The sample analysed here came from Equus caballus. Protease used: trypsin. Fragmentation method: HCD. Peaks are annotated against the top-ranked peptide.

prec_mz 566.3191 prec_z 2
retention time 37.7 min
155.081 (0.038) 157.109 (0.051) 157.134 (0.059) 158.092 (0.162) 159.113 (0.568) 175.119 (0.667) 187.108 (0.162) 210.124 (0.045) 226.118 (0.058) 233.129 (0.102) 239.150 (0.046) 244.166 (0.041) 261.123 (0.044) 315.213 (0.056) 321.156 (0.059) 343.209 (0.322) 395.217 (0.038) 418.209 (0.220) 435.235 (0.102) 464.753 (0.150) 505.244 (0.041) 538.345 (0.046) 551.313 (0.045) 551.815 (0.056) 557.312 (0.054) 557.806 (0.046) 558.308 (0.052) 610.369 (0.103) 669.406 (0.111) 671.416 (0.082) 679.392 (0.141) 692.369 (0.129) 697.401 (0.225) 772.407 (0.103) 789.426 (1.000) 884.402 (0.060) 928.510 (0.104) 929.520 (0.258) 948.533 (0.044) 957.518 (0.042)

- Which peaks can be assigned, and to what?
  175.119 y1
435.235 y3
692.369 y6
789.426 y7
395.217 y7 2+
187.108 b2
343.209 b3
610.369 b6
697.401 b7
957.518 b9
157.109 y1-H2O
158.092 y1-NH3
321.156 y2-NH3
418.209 y3-NH3
505.244 y4-NH3
772.407 y7-NH3
464.753 y8-NH3 2+
679.392 b7-H2O
159.113 a2
315.213 a3
669.406 a7
929.520 a9
557.312 precursor-H2O 2+
557.806 precursor-NH3 2+
155.081 PG internal
233.129 PY-CO internal
261.123 PY internal
558.308 precursor-NH3 2+ isotope

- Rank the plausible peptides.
  SVRPGLSPYR - very strong

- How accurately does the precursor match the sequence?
  The expected m/z is 566.3171, making the error +3.5 ppm.

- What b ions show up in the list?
  b2, b3, b6, b7 and b9.